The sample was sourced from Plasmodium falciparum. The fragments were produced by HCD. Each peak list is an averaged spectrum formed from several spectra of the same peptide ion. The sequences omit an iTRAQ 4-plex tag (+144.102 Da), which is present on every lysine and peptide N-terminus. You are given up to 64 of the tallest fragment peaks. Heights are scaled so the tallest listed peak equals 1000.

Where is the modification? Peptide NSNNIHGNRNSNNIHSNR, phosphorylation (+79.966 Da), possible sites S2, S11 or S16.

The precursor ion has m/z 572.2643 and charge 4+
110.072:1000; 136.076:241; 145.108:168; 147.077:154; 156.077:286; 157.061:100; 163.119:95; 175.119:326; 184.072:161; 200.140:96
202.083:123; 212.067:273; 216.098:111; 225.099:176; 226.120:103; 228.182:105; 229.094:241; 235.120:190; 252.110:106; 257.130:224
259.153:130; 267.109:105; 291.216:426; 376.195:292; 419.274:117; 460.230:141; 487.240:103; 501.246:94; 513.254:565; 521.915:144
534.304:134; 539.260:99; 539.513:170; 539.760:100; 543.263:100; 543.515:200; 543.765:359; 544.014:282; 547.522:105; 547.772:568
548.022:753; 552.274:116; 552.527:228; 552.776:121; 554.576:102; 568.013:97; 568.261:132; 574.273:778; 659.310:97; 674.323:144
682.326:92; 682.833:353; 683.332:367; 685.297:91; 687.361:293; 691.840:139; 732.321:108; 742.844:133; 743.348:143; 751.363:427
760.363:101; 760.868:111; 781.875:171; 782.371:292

A fit to y4++ at 257.130, y3 at 376.195 and y4 at 513.254 is obtained with S11 and not with S16. Ion(s) b3 at 460.230, b4 at 574.273 and b5 at 687.361: match for S11, no match for S2. It is on S11, making the peptide NSNNIHGNRNS[+79.9663]NNIHSNR.

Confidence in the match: 0.99
Fragment annotation:
  110.07 imm(H)
  145.11 whole tag
  175.12 y1
  257.13 y4++
  259.15 b1
  376.20 y3
  460.23 b3
  513.25 y4
  547.77 p-H3PO4++++
  548.02 p-H3PO4++++ isotope
  568.01 p-NH3++++
  568.26 p-NH3++++ isotope
  574.27 b4
  682.83 y12-H3PO4++
  683.33 y12-H3PO4++ isotope
  687.36 b5
  751.36 y13-H3PO4++
  781.88 b13-H3PO4++
  782.37 b13-H3PO4++ isotope